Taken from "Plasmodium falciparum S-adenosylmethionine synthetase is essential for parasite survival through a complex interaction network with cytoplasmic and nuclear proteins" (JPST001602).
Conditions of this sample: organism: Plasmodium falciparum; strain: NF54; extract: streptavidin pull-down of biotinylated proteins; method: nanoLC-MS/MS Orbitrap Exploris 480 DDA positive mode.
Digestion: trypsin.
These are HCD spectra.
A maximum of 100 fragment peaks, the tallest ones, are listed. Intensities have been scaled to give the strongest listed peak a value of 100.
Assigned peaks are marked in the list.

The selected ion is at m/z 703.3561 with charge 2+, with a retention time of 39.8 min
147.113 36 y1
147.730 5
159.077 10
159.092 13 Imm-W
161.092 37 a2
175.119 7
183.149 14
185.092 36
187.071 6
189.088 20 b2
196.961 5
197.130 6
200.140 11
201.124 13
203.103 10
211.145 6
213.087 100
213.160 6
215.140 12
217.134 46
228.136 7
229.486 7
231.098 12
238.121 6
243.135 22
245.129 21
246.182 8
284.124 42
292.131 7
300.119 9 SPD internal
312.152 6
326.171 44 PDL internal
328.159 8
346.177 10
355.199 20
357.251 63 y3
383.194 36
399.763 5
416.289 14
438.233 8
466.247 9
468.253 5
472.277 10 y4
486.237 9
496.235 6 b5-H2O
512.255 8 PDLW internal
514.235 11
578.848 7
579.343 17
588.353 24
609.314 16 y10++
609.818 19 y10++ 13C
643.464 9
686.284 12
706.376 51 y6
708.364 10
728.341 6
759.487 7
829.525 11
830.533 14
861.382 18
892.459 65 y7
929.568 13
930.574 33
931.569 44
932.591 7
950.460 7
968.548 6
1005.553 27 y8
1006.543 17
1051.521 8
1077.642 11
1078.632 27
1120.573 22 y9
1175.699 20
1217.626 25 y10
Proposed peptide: TSPDLWSFDPLK
Confidence: secure, 99%
PTMs: none
Formula: C66H96N14O20
Calculated mass: 1404.6925 Da
Mass error: +3.6 ppm
Matched intensity: 35%
Bond coverage: 8 of 11
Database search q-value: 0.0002
Observed mass: 1404.698 Da